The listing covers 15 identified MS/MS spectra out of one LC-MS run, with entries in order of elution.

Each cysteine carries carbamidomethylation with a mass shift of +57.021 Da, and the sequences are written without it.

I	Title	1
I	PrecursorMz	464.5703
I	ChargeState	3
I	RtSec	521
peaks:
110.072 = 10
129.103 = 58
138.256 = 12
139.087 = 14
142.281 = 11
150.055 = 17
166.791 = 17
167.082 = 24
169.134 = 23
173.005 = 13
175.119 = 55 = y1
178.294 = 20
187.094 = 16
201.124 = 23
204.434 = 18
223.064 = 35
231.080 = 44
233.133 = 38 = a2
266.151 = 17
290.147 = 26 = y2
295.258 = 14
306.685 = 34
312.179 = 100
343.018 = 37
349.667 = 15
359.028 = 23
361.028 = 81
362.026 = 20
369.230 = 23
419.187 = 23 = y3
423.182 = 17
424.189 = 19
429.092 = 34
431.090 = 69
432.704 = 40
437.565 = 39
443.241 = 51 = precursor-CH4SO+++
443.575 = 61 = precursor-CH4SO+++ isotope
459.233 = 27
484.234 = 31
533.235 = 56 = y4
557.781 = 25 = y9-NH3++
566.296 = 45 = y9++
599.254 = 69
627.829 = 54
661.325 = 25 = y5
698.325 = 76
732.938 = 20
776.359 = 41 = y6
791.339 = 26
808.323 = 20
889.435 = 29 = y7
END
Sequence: M(ox)INKIDKNEDR
How sure: 99%
Precursor error: +1.2 ppm
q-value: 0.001
Residues whose order the peaks leave open: M1-I2, N3-K4

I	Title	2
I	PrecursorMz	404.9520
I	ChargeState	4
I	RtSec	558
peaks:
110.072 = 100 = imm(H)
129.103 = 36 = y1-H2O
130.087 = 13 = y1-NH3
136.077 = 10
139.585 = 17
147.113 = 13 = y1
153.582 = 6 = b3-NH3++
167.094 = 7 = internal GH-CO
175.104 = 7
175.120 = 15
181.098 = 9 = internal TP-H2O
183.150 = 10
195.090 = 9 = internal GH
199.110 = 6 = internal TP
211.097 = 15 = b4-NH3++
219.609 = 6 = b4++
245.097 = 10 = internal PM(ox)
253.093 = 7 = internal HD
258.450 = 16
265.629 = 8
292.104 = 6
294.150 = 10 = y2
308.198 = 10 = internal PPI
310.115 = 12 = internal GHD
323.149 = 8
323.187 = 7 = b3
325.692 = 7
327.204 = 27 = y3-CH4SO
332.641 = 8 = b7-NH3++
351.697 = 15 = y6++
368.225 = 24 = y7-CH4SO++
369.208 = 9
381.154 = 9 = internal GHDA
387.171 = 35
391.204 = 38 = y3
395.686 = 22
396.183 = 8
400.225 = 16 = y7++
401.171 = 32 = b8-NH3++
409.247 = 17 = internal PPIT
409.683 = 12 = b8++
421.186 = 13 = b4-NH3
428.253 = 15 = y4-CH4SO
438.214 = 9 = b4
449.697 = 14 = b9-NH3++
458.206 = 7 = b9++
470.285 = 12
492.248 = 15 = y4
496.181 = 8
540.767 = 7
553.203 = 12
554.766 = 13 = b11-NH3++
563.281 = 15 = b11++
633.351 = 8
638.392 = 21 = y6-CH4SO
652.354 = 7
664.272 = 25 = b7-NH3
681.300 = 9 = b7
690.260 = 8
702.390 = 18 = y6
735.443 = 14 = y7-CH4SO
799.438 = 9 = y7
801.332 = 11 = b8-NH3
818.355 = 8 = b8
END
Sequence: KGHDAGDHPPITPM(ox)K
How sure: 99%
Precursor error: +0.8 ppm
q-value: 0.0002
Residues whose order the peaks leave open: K1-H3, A5-D7, P10-I11

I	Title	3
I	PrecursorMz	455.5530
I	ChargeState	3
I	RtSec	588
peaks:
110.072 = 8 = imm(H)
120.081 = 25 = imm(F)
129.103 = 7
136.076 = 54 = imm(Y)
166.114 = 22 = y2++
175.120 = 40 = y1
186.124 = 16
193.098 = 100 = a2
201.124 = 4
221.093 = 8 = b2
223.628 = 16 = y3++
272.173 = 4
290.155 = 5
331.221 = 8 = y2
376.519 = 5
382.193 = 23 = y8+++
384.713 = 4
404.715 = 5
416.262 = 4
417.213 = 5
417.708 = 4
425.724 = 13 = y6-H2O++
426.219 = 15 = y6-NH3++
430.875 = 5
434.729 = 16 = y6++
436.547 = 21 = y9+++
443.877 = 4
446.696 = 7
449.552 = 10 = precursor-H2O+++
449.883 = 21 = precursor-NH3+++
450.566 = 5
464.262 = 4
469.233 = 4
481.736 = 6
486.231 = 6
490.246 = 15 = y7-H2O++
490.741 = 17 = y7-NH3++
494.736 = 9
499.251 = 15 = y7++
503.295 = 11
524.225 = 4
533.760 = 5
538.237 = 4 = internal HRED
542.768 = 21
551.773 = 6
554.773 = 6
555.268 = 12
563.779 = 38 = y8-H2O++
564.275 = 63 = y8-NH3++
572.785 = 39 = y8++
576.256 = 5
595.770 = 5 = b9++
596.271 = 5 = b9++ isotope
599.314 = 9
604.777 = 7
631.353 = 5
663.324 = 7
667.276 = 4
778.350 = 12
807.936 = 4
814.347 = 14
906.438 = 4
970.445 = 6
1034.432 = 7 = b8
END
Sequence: GYFEHREDRR
How sure: 99%
Precursor error: -0.7 ppm
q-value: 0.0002
Residues whose order the peaks leave open: H5-E7
Looks chimeric with: REEAIHQSQLR [z=3] - y3 416.262, b4 486.231, y4 503.295, b5 599.314, y5 631.353

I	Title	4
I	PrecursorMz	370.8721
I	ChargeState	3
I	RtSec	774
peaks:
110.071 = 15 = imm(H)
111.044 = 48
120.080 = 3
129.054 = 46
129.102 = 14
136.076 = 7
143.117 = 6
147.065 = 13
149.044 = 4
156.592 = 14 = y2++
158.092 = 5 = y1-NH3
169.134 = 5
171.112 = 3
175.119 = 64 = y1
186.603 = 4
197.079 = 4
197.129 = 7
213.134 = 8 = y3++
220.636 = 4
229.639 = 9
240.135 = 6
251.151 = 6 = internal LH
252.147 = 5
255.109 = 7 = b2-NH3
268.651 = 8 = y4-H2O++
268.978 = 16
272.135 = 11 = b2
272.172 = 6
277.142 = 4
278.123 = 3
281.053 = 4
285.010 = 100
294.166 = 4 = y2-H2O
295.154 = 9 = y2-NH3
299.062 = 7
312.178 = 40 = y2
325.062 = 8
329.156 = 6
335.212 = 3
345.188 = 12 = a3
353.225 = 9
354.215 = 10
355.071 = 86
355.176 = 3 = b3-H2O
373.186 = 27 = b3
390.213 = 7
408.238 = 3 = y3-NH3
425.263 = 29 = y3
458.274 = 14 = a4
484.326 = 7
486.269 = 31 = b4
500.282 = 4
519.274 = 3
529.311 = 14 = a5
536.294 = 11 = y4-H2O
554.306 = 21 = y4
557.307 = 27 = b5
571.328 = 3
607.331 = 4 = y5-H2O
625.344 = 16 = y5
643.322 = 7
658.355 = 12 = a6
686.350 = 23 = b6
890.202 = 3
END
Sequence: DRTIAELHR
How sure: 99%
Precursor error: +0.3 ppm
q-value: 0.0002
Residues whose order the peaks leave open: D1-R2

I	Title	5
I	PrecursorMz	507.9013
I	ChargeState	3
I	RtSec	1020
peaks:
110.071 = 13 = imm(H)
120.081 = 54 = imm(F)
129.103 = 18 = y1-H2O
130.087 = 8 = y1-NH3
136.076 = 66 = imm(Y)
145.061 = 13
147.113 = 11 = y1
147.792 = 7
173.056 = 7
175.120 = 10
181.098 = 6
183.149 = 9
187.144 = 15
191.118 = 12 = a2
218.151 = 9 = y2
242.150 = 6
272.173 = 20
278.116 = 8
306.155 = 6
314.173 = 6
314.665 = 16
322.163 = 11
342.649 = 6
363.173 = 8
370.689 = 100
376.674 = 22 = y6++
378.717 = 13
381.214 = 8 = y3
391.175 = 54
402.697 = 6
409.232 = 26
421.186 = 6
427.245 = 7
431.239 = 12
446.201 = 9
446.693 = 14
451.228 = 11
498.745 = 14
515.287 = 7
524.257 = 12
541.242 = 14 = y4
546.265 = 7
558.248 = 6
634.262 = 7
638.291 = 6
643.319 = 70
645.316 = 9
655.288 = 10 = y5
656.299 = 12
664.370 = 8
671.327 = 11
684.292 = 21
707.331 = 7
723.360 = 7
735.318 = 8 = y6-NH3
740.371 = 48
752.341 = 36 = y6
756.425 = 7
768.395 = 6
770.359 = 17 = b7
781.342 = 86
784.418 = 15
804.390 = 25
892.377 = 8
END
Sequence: FANHSVNPNCYAK
How sure: 99%
Precursor error: -0.6 ppm
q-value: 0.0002
Residues whose order the peaks leave open: F1-N7

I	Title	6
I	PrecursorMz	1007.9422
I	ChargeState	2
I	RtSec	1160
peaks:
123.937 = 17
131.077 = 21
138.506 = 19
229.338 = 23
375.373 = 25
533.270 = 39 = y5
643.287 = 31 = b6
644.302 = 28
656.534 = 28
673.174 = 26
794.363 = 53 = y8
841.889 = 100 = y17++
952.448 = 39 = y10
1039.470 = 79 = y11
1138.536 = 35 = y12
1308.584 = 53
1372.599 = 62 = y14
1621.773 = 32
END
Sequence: SMNPNVSM(ox)VSSASSSPSSSR
How sure: 90%
Precursor error: -1.6 ppm
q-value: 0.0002
Residues whose order the peaks leave open: S1-N3, P4-V6, S7-M8, S11-A12, P16-R20

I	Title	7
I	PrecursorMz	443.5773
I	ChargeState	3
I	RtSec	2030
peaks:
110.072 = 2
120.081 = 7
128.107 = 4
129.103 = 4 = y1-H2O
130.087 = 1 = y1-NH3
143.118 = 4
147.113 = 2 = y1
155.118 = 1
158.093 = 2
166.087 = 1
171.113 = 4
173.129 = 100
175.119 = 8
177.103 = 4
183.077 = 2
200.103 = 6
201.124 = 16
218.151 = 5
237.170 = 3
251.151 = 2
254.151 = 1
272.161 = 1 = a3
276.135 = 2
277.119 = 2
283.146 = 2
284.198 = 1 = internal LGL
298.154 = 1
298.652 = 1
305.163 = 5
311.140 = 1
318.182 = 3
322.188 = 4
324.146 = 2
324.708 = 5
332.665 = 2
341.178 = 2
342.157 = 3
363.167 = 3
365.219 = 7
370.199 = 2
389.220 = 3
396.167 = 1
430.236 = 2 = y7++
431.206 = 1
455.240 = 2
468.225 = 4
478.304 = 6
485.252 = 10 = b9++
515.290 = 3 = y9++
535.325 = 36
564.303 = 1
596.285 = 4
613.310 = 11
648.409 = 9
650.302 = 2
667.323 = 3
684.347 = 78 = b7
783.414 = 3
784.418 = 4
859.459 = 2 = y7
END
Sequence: EGLGLDVERVNK
How sure: 85%
Precursor error: +0.4 ppm
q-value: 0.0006
Residues whose order the peaks leave open: E1-L3, G4-L5, D6-V7, E8-R9, V10-N11

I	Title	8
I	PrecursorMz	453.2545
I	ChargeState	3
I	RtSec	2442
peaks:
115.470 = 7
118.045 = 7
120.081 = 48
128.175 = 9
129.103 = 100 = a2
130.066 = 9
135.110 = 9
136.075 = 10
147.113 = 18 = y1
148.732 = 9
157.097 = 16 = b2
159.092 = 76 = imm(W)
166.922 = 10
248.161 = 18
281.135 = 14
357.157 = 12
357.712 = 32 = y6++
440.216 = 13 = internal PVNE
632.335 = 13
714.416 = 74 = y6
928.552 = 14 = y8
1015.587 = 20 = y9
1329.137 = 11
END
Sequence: GVWSTLPVNEKK
How sure: 90%
Precursor error: +1.1 ppm
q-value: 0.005
Residues whose order the peaks leave open: G1-V2, T5-L6, P7-K11

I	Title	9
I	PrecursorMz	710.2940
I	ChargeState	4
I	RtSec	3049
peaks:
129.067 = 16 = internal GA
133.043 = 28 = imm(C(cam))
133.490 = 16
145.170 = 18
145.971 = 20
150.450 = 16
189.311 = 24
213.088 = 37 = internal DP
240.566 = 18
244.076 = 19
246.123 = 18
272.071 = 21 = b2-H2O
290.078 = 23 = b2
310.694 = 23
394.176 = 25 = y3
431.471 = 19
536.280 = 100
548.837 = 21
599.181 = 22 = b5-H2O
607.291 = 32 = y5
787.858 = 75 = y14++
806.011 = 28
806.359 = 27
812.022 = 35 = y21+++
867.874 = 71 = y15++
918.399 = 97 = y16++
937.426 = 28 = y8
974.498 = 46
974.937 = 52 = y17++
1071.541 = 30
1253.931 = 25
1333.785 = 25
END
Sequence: ECDPDLCLTCGAADHWDSKNVSCK
How sure: 90%
Precursor error: -1.6 ppm
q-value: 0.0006
Residues whose order the peaks leave open: E1-C2, P4-C7, G11-W16, D17-K19, N20-V21, S22-K24

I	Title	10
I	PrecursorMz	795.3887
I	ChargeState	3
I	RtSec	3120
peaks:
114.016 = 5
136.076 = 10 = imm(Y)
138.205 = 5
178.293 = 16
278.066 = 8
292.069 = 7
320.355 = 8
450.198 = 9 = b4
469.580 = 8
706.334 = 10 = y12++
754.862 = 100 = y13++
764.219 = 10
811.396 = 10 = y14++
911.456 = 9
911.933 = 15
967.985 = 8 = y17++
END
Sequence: YSQAIEALPPDKYGQNESFAR
How sure: 90%
Precursor error: -0.1 ppm
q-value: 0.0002
Residues whose order the peaks leave open: Y1-A4, I5-A7, P10-R21

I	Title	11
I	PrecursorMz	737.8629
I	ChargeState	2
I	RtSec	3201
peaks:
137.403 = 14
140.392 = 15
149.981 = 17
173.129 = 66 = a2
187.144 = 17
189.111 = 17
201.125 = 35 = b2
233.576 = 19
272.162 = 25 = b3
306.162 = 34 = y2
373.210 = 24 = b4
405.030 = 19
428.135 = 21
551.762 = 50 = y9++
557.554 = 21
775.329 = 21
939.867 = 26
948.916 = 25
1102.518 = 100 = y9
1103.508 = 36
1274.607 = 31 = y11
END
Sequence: TVATPNQGVWDMR
How sure: 90%
Precursor error: +5.3 ppm
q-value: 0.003
Residues whose order the peaks leave open: T1-V2, P5-D11, M12-R13

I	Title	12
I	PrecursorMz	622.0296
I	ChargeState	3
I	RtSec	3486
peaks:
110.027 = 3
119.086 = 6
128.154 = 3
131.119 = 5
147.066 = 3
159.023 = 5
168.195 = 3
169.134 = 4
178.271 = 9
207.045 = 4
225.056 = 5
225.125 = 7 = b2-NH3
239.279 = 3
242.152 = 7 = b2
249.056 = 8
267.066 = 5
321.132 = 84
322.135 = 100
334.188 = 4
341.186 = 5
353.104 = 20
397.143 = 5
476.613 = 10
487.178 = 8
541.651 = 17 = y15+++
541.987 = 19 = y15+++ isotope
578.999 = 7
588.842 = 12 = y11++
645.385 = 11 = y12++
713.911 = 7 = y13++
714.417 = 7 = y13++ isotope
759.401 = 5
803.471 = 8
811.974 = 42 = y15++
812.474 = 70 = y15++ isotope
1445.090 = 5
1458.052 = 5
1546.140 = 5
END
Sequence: IQPVHILTSVSSLRGTR
How sure: 90%
Precursor error: -1.1 ppm
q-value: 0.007
Residues whose order the peaks leave open: I1-Q2, P3-V4, L7-R17

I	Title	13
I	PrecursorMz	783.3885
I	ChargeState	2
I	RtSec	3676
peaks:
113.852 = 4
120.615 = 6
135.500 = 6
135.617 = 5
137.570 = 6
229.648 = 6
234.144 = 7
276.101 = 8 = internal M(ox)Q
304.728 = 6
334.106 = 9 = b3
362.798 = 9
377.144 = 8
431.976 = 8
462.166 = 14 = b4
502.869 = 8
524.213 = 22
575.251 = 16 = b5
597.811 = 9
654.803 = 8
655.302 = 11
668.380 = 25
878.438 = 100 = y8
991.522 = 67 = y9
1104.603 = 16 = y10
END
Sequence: ADM(ox)QILPVSGEFSR
How sure: 90%
Precursor error: +4.4 ppm
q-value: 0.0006
Residues whose order the peaks leave open: A1-M3, P7-R14

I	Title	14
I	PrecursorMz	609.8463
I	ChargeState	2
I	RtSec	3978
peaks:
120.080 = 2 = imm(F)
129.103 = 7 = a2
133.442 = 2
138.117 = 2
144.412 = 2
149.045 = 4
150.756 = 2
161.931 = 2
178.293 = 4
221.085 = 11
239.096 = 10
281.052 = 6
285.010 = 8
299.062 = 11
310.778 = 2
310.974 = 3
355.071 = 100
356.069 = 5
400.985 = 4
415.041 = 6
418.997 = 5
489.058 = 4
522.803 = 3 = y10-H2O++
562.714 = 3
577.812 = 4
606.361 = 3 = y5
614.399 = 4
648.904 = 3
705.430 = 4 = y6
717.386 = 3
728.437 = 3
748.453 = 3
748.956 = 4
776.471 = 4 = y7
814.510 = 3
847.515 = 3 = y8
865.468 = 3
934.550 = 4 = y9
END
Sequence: GVQSAAVQAFLK
How sure: 90%
Precursor error: +1.0 ppm
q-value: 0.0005
Residues whose order the peaks leave open: G1-Q3, Q8-K12

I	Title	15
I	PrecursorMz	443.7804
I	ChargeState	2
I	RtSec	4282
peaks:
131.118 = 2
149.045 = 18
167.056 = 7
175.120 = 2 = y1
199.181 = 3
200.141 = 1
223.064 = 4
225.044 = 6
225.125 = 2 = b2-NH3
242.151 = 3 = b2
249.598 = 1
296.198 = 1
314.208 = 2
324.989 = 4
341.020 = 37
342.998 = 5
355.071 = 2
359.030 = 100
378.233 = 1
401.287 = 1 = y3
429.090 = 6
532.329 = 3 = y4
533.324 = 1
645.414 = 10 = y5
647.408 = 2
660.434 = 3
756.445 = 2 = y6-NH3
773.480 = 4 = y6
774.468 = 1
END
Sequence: IQIMLLR
How sure: 90%
Precursor error: -0.8 ppm
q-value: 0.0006
Residues whose order the peaks leave open: none

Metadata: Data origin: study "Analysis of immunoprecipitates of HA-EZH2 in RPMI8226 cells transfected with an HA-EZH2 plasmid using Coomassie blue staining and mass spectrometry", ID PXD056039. Sample organism: Homo sapiens. Conditions of this sample: strain: RPMI8226; material: myeloma cell line immunoprecipitate; genotype: transfected with HA-EZH2 plasmid; treatment: anti-HA immunoprecipitation (bait HA-EZH2); extract: anti-HA immunoprecipitate, SDS-PAGE gel band, trypsin digest. Proteins were proteolysed with trypsin. Acquisition details: instrument LTQ Orbitrap, fragmentation HCD.